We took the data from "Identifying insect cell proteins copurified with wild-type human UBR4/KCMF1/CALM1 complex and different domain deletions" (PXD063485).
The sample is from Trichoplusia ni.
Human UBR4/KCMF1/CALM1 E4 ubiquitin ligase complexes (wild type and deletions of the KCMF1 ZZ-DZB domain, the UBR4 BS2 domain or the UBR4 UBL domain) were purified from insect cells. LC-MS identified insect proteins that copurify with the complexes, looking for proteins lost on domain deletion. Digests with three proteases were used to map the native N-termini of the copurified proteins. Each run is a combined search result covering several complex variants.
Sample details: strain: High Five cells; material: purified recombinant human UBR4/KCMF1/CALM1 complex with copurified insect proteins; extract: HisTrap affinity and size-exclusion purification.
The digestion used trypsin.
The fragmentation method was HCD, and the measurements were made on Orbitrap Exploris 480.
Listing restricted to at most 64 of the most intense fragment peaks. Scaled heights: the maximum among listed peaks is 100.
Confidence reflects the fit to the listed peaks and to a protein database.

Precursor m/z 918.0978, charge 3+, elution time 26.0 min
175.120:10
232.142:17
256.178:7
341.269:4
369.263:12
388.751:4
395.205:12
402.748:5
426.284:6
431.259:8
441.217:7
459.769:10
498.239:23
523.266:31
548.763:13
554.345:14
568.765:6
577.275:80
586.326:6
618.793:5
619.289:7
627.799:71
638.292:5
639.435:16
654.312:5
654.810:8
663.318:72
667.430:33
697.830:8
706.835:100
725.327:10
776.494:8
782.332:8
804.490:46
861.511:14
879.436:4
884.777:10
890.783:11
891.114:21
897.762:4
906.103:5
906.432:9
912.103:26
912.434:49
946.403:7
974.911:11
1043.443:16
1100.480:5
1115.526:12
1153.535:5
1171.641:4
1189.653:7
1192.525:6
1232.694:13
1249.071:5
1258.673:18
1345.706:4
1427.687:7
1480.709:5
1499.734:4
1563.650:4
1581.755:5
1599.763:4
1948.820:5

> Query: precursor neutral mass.
Take the m/z, subtract 1.00728, multiply what remains by 3, and you get 2751.272 Da.

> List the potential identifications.
RVLGQLHGGPSSC(+47.98)SATGTNRSDQYGR
Est. probability: 90%
Runners-up: none

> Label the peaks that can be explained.
175.12 (y1); 232.14 (y2); 256.18 (b2); 341.27 (a3); 369.26 (b3); 395.21 (y3); 402.75 (b7^2); 426.28 (b4); 431.26 (b8^2); 441.22 (y7^2); 459.77 (b9^2); 498.24 (y8^2); 523.27 (y4); 548.76 (y9^2); 554.35 (b5); 568.77 (y10-NH3^2); 577.28 (y10^2); 586.33 (b12-H2O^2); 618.79 (y11-H2O^2); 619.29 (y11-NH3^2); 627.80 (y11^2); 638.29 (y5); 639.44 (a6); 654.31 (y12-H2O^2); 654.81 (y12-NH3^2); 663.32 (y12^2); 667.43 (b6); 697.83 (y13-H2O^2); 706.84 (y13^2); 725.33 (y6); 776.49 (a7); 782.33 (y14^2); 804.49 (b7); 861.51 (b8); 912.10 (parent-H2O^3); 912.43 (parent-NH3^3); 946.40 (y18^2); 974.91 (y19^2); 1043.44 (y20^2); 1115.53 (b22^2); 1153.54 (y10); 1171.64 (b12-H2O); 1189.65 (b12); 1192.53 (y23^2); 1249.07 (y24^2); 1427.69 (b14); 1480.71 (b15-H2O); 1563.65 (y14); 1581.76 (b16-H2O); 1599.76 (b16); 1948.82 (y19)

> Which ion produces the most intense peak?
m/z 706.835 represents y13^2, namely the last 13 residues (SATGTNRSDQYGR), charge 2+.